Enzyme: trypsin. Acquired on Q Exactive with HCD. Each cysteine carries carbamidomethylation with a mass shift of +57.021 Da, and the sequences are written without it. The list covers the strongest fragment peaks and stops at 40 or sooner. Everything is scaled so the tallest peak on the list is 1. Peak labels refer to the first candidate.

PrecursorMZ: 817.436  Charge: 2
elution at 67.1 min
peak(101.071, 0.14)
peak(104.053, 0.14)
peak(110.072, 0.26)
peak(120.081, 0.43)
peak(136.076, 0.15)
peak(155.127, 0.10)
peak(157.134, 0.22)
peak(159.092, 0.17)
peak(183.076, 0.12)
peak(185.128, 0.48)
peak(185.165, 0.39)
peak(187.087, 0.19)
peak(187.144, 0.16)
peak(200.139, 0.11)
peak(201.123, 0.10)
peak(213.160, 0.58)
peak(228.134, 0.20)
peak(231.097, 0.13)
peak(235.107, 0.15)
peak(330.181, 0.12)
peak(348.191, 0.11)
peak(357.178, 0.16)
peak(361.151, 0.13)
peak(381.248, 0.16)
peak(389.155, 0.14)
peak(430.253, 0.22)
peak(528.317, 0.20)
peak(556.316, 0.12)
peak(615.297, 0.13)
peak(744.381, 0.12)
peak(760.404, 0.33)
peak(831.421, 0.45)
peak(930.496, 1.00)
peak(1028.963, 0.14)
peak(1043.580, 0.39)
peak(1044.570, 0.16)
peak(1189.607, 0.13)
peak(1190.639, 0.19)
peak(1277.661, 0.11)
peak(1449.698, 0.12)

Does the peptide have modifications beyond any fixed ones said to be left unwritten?
The answer is yes: a heavy SILAC label on R15.

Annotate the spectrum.
381.248 → y3 +PVR[+10.0083]
528.317 → y4 +F
744.381 → y6 +SE
831.421 → y7 +S
930.496 → y8 +V
1043.580 → y9 +I
1190.639 → y10 +F
1277.661 → y11 +S
185.128 → b2 +LA
357.178 → b4 +GD
1449.698 → b14
157.134 → a2
185.165 → int IV-28
213.160 → int IV
235.107 → int SF
330.181 → int SFI-18
348.191 → int SFI
120.081 → immonium F

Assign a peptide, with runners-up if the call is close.
LAGDSFIVSSEFPVR[+10.0083], fairly confident